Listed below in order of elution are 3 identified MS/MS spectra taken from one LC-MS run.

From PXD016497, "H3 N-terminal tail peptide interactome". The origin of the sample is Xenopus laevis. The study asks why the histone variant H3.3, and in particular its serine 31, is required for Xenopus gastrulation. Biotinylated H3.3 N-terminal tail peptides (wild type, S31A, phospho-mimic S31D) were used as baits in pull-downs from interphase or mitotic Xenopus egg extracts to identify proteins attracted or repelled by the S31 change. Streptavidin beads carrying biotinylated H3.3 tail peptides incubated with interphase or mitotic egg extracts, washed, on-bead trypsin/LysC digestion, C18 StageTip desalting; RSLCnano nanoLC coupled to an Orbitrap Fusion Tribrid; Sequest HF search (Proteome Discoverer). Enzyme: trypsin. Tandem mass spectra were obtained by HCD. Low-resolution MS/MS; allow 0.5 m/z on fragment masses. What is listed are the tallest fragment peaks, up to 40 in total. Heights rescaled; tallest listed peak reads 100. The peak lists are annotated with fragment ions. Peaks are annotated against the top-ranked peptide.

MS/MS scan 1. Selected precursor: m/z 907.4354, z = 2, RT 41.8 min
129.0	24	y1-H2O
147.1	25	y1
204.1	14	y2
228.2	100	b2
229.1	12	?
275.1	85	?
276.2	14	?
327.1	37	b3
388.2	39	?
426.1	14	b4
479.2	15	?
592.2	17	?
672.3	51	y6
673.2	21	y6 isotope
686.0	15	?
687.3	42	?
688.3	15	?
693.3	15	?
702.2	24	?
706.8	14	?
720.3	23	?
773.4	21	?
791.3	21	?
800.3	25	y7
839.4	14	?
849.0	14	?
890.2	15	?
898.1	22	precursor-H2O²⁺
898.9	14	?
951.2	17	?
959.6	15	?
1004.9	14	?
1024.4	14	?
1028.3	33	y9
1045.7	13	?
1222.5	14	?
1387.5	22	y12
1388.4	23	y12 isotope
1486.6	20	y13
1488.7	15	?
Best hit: VQVVDDELDQPNQEGK selected as M+1, probability 99%
Calculated monoisotopic mass: 1811.8537 Da | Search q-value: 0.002 | Residues the ladder does not order: V1-Q2, D5-E7, L8-D9, P11-E14

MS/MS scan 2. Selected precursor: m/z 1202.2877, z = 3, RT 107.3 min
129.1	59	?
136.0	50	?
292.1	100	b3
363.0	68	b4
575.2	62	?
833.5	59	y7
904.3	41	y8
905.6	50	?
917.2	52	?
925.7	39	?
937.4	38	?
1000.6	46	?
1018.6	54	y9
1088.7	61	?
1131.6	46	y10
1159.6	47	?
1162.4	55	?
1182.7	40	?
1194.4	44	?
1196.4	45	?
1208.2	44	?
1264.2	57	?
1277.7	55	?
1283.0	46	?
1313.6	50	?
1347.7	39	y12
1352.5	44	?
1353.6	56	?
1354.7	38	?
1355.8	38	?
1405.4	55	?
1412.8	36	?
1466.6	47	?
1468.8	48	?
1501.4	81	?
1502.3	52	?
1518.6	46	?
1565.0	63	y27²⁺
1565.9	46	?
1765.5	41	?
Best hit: SGFAIQAEEEQLRVQLDTIQSELNAPTQFKGR selected as M+1, probability 85% / something unlisted, probability 15%
Calculated monoisotopic mass: 3602.8329 Da | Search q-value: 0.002 | Residues the ladder does not order: S1-F3, Q6-Q20, S21-E22, P26-R32

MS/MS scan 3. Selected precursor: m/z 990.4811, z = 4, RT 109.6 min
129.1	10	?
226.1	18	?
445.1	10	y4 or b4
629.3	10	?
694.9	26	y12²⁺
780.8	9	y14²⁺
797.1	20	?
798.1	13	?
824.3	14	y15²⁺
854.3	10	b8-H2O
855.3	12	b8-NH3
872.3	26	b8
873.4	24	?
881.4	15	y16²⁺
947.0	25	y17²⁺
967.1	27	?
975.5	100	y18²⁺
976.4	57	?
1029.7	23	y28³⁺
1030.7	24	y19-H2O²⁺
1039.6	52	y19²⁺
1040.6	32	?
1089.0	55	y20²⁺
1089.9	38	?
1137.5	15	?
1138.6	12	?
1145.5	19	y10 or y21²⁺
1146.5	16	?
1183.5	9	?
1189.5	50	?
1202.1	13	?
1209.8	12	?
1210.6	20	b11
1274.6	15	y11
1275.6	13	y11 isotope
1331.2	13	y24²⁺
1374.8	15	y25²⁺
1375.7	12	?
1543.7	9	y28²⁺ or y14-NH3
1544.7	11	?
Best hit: NAMQSIQVPQLSLEEIVQGMNSGDNENELRSTQAAR selected as M+1, probability 85% / something unlisted, probability 15%
Calculated monoisotopic mass: 3956.8956 Da | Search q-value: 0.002 | Residues the ladder does not order: N1-V8, P9-L11, L13-I16, G23-D24, E26-R36